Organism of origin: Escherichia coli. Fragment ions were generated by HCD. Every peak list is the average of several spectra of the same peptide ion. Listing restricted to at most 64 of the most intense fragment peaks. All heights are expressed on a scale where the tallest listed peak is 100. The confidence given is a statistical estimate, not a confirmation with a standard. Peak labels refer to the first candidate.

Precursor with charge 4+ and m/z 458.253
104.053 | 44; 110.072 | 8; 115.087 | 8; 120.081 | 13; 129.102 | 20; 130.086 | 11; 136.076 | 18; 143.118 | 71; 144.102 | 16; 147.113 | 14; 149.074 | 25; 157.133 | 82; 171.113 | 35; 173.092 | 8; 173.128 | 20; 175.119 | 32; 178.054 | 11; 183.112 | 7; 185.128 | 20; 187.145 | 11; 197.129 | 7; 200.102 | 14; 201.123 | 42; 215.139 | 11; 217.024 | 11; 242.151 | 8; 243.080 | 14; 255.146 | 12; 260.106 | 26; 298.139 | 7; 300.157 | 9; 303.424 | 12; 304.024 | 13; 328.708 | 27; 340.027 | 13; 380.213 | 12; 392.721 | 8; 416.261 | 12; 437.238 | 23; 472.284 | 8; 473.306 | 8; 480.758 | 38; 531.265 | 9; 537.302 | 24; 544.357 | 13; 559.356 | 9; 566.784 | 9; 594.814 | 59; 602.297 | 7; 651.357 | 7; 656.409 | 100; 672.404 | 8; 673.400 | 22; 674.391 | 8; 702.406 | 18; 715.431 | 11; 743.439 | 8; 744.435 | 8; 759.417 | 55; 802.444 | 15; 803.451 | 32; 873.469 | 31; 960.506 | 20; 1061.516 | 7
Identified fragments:
175.119 → y1
416.261 → y4
544.357 → y5
673.400 → y6
802.444 → y7
437.238 → y8++
960.506 → y9
480.758 → y9++
537.302 → y10++
594.814 → y11++
651.357 → y12++
392.721 → y7-H2O++
242.151 → int(AAV)
300.157 → int(ALD)
104.053 → immonium M
Sequence: GMLRALDLSAEEKAAVR
Conf.: confident, 99%
Monoisotopic mass: 1828.9829 Da
Intensity explained: 26%
Backbone bonds with an ion: 10 of 16